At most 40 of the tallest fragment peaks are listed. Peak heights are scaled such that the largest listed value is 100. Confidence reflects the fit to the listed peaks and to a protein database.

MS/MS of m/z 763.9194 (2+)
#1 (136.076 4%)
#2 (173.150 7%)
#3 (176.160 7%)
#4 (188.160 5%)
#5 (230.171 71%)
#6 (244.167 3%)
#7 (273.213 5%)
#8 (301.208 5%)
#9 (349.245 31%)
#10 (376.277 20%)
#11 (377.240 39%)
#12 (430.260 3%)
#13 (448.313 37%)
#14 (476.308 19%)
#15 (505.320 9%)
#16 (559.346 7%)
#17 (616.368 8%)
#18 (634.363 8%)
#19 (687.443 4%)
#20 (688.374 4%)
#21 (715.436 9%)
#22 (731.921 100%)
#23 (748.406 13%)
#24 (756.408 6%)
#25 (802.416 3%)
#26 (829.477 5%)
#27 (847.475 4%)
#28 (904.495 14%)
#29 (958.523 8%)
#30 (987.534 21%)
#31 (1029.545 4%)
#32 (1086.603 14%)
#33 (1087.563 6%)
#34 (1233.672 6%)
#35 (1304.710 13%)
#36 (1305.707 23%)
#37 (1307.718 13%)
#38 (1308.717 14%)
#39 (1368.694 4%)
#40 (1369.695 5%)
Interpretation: [TMT6plex]-FVM[Oxidation]GVNEEK[TMT6plex], probability 99%
Mods: a TMT 6/10/11-plex tag on the N-terminus, oxidation on M3 and a TMT 6/10/11-plex tag on K9 | Chemical formula: C62[13C]8H113N13[15N]2O20S | Calculated monoisotopic mass: 1525.8216 Da | Precursor mass error: +1.7 ppm | Intensity explained: 76% | Bonds covered: 8 of 8 | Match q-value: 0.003 | Peptide ends: one end was not made by the enzyme | Order taken from the database: none
Assigned peaks: 230.171 is tag ion; 349.245 is a1; 376.277 is y1; 377.240 is b1; 448.313 is a2; 476.308 is b2; 505.320 is y2; 559.346 is b3-64; 616.368 is b4-64; 634.363 is y3; 715.436 is b5-64; 731.921 is parent-64^2; 748.406 is y4; 829.477 is b6-64; 847.475 is y5; 904.495 is y6; 958.523 is b7-64; 987.534 is y7-64; 1086.603 is y8-64; 1087.563 is b8-64

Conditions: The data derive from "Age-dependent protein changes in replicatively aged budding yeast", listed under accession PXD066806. The sample is from Saccharomyces cerevisiae. Sample conditions: strain: BY4743 (diploid); material: isolated nuclei. Enzymatic digestion was performed using trypsin. For these measurements the instrument was Q Exactive.